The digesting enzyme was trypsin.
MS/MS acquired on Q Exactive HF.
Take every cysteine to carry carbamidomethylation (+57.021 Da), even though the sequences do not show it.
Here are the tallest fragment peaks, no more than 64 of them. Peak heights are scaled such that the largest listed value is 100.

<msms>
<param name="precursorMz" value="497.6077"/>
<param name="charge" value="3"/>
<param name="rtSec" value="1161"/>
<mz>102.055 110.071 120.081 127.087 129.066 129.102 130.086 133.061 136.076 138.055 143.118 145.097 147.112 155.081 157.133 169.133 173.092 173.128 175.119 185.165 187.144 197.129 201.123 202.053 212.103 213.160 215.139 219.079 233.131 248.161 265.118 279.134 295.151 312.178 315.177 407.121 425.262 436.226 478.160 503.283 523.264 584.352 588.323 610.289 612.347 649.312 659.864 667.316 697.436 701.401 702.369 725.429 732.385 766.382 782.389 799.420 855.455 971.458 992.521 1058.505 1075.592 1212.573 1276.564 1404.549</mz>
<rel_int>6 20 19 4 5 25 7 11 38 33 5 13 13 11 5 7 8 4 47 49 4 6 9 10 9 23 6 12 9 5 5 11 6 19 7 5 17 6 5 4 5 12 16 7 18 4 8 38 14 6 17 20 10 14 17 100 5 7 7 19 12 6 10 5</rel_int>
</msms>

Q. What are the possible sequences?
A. TASRPVIVGSSNFR
Reliability: 99%
Not ruled out: none

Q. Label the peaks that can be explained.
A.
y1+: 175.119
y3+: 436.226
y4+: 523.264
y5+: 610.289
y6+: 667.316
y7+: 766.382
y10+: 1075.592
y12++: 659.864
b2+: 173.092
b6+: 612.347
b7+: 725.429
y6-H2O+: 649.312
b2-H2O+: 155.081
a2+: 145.097
a6+: 584.352
a7+: 697.436
int ASR: 315.177
imm. F: 120.081
Likely co-fragmented peptide: VLAM[Oxidation]SGDPNYLHR (3+, m/z 496.91): b2+ 213.160, y2+ 312.178, y3+ 425.262, y4+ 588.323, y5+ 702.369, y6+ 799.420, y9+ 1058.505, y11+ 1276.564